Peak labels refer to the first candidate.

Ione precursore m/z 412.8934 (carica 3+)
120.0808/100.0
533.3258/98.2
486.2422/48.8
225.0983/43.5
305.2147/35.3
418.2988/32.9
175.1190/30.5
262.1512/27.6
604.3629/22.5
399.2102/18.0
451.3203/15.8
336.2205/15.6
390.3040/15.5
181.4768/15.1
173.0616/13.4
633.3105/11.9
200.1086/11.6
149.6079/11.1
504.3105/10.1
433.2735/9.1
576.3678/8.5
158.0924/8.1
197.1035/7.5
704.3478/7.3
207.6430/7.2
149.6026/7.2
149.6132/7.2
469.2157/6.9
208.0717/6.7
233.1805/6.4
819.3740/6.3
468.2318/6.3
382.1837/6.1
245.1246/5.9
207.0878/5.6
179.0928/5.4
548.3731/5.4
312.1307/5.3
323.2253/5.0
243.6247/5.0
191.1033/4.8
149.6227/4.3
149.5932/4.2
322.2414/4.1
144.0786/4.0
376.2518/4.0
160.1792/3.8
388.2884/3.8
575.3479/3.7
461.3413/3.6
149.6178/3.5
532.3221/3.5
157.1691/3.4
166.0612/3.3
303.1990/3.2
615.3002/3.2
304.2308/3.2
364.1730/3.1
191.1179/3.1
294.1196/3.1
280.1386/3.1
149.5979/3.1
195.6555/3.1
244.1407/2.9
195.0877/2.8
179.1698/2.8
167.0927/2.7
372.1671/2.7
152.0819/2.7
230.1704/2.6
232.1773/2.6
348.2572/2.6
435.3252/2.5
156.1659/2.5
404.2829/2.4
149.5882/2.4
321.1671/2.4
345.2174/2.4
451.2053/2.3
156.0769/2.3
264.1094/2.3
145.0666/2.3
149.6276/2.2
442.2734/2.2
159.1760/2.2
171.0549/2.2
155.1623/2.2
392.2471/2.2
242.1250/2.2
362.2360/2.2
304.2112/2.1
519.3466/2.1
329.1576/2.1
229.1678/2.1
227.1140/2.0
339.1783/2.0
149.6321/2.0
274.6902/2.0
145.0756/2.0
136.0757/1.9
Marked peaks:
175.1190  y1
262.1512  y2
399.2102  y3
200.1086  y3²⁺
486.2422  y4
243.6247  y4²⁺
633.3105  y5
704.3478  y6
819.3740  y7
418.2988  b1
533.3258  b2
604.3629  b3
158.0924  y1-NH3
244.1407  y2-H2O
245.1246  y2-NH3
382.1837  y3-NH3
191.1033  y3-H2O²⁺
468.2318  y4-H2O
469.2157  y4-NH3
615.3002  y5-H2O
390.3040  a1
576.3678  a3
197.1035  internal SH-CO
207.0878  internal SH-H2O
225.0983  internal SH
294.1196  internal SHS-H2O
312.1307  internal SHS
372.1671  internal FSH
120.0808  imm(F)
305.2147  intact tag
Possible peptides: {"[TMTpro]-LDAFSHSR": "99%"}
Monoisotopic mass: 1235.6583 Da
Bonds covered: 7 of 7
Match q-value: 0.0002
From protein: Short transient receptor potential channel 3 (Trpc3, Q9QZC1)
Position in protein: 267-274
Protein's organism: Mus musculus
Measured neutral mass: 1235.658 Da
Stretches of unproven order: none

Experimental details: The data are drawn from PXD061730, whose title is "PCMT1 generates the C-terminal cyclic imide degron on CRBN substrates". The study covers Homo sapiens and Mus musculus. Recorded for this sample: run type: fraction series; material: hippocampus; tmt channels: wild type and Crbn knockout mice (4 each); fraction: 14. The peptides come from proteins digested with trypsin. Instrument used: Orbitrap Eclipse. Fragmentation used: HCD.